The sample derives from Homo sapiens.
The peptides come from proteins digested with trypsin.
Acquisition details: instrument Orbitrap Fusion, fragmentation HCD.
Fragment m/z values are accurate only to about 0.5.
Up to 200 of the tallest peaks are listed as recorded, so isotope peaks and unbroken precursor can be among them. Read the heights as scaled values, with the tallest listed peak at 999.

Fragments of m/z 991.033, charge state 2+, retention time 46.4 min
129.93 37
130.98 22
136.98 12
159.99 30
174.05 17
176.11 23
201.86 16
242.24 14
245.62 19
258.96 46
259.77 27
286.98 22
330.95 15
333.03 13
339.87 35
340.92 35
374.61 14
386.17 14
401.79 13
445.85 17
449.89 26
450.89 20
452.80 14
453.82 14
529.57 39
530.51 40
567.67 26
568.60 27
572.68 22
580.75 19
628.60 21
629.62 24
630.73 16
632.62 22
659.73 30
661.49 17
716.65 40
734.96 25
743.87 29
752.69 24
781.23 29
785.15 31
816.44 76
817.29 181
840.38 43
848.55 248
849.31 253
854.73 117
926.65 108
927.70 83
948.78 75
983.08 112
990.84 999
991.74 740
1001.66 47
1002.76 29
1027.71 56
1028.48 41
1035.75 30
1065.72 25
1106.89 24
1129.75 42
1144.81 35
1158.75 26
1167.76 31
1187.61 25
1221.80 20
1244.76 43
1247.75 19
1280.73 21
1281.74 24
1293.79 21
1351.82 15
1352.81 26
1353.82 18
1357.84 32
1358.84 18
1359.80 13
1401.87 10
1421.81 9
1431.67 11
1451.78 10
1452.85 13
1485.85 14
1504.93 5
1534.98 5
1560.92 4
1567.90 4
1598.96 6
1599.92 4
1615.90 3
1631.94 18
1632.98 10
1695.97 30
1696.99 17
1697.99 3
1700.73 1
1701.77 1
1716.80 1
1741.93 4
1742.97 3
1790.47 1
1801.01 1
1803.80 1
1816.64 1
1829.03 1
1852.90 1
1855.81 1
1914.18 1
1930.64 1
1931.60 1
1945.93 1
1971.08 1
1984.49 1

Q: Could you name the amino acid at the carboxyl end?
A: Lysine [K].

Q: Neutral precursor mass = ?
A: Applying (m/z − 1.00728) × 2 yields 1980.051 Da.

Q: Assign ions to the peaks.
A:
  529.57 y4
  628.60 y5
  854.73 y7
  1129.75 y9
  1244.76 y10
  1357.84 y11
  1485.85 y12
  743.87 y12++
  1598.96 y13
  1695.97 y14
  848.55 y14++
  1452.85 b12
  1358.84 y11 M+1
  1599.92 y13 M+1
  1696.99 y14 M+1

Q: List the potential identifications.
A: WVPLQIDM(ox)KPEVPREK
Assignment confidence: firm
Not ruled out: -

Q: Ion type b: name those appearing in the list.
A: b12.